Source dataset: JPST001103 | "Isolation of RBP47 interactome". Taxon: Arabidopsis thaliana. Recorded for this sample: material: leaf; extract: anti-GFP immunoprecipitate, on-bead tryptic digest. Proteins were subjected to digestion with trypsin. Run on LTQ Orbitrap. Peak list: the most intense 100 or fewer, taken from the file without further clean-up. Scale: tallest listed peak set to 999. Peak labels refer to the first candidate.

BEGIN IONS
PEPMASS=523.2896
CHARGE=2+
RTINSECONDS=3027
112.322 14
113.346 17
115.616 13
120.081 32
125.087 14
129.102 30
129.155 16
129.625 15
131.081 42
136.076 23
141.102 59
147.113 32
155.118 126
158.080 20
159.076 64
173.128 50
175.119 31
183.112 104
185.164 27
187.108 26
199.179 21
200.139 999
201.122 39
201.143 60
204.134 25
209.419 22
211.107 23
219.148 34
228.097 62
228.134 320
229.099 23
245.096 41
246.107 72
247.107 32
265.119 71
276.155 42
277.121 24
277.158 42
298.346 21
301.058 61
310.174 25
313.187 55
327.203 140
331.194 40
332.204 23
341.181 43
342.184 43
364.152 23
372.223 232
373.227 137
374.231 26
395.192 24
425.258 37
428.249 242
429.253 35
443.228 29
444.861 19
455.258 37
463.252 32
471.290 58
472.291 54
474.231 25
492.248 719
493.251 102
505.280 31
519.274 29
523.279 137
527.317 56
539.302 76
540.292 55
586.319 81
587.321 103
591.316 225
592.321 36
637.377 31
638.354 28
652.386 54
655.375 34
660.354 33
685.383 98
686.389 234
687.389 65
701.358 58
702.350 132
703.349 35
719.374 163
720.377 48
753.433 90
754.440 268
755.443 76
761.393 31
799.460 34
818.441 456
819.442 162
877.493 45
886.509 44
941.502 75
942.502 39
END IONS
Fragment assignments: y1 +K = 147.113, y3 +M[+15.9949]T = 395.192, y4 +P = 492.248, y5 +V = 591.316, y6 +Q = 719.374, y7 +V = 818.441, b2 +NI = 228.134, b3 +V = 327.203, b4 +Q = 455.258, y1-H2O = 129.102, y3-CH4SO = 331.194, y4-CH4SO = 428.249, y5-CH4SO = 527.317, y6-CH4SO = 655.375, y6-H2O = 701.358, y6-NH3 = 702.350, y7-CH4SO = 754.440, b2-NH3 = 211.107, b3-NH3 = 310.174, a2 = 200.139, PM[+15.9949] internal = 245.096, a2+i = 201.143, y4-CH4SO+i = 429.253, y4+i = 493.251, y5+i = 592.321, y6-NH3+i = 703.349, y6+i = 720.377, y7-CH4SO+i = 755.443, y7+i = 819.442
Peptide call: NIVQVPM[+15.9949]TK
Match probability: 0.99
Modified residues: oxidation on M7
Elemental formula: C45H80N12O14S
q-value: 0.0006
Likely interfering peptide: TGSIVDVPAGK, charge 2, m/z 522.29; its peaks: b2 = 159.076, y2 = 204.134, b3 = 246.107, y4 = 372.223, y5 = 471.290, y6 = 586.319, y7 = 685.383